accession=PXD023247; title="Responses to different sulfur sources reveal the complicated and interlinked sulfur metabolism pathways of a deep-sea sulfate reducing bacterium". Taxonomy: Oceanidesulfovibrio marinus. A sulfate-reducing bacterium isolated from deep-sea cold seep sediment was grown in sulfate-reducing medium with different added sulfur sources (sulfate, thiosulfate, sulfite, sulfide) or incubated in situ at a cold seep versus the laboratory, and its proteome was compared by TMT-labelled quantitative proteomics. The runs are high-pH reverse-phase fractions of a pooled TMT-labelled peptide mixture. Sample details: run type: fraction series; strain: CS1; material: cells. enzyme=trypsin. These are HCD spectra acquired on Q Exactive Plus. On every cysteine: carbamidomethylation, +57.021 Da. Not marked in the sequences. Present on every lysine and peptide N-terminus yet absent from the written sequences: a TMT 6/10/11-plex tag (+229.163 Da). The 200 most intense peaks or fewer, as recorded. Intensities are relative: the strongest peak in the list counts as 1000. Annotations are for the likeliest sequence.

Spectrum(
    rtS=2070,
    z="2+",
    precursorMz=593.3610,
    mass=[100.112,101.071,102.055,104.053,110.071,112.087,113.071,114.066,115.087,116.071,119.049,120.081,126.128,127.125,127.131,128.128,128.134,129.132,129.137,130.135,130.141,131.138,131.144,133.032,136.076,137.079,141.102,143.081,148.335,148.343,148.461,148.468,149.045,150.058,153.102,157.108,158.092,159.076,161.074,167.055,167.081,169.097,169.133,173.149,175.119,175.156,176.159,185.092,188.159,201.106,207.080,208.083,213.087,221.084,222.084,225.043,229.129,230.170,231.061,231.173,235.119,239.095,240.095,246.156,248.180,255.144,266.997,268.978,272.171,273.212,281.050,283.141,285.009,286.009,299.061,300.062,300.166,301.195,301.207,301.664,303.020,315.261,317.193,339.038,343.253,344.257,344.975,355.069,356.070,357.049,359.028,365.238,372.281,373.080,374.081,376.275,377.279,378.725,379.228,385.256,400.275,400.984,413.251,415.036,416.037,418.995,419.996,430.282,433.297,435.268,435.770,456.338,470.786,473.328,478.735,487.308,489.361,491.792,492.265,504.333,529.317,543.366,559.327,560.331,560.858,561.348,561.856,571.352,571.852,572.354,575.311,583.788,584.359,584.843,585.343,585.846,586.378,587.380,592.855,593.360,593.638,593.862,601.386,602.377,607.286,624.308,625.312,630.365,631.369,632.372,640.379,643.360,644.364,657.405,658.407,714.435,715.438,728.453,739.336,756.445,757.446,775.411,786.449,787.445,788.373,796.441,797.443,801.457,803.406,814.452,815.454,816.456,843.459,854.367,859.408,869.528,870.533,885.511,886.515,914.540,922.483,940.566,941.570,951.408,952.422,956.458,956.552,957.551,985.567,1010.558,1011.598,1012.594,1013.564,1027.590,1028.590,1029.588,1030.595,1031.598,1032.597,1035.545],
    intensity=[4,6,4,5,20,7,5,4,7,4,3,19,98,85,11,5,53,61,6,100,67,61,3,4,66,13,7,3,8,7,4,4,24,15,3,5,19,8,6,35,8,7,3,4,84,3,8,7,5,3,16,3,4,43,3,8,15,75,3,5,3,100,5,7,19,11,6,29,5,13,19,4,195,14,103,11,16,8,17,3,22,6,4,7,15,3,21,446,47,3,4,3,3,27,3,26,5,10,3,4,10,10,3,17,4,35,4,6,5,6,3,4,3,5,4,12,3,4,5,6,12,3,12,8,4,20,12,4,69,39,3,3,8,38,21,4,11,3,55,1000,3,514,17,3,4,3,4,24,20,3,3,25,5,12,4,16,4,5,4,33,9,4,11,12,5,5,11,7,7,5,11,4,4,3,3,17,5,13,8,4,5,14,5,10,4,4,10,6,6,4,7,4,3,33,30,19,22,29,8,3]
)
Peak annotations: 102.055 -> immonium E, 112.087 -> immonium R-NH3, 126.128 -> tag reporter, 127.125 -> tag reporter, 127.131 -> tag reporter, 128.128 -> tag reporter, 128.134 -> tag reporter, 129.132 -> tag reporter, 129.137 -> tag reporter, 130.135 -> tag reporter, 130.141 -> tag reporter, 131.138 -> tag reporter, 131.144 -> tag reporter, 157.108 -> y1-H2O, 158.092 -> y1-NH3, 175.119 -> y1, 229.129 -> y2-NH3, 230.170 -> cleaved tag, 231.173 -> cleaved tag iso1, 246.156 -> y2, 273.212 -> a1, 300.166 -> y3-NH3, 301.207 -> b1, 317.193 -> y3, 372.281 -> a2, 400.275 -> b2, 413.251 -> y4-NH3, 430.282 -> y4, 529.317 -> b3, 543.366 -> y5, 584.359 -> parent-H2O²⁺, 584.843 -> parent-NH3²⁺, 585.343 -> parent-NH3²⁺ iso1, 585.846 -> parent-NH3²⁺ iso2, 593.360 -> parent²⁺, 593.862 -> parent²⁺ iso1, 640.379 -> y6-NH3, 643.360 -> b4, 644.364 -> b4 iso1, 657.405 -> y6, 658.407 -> y6 iso1, 728.453 -> a5, 756.445 -> b5, 757.446 -> b5 iso1, 786.449 -> y7, 869.528 -> b6, 870.533 -> b6 iso1, 885.511 -> y8, 886.515 -> y8 iso1, 940.566 -> b7, 941.570 -> b7 iso1, 1011.598 -> b8, 1012.594 -> b8 iso1
Likeliest peptide: AVENLLAAR (near certain)
Mods: only the fixed ones | Theoretical neutral mass: 1184.7080 Da | Share of listed intensity explained: 53% | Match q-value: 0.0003 | Precursor neutral mass: 1184.707 Da | Residues whose order the peaks leave open: none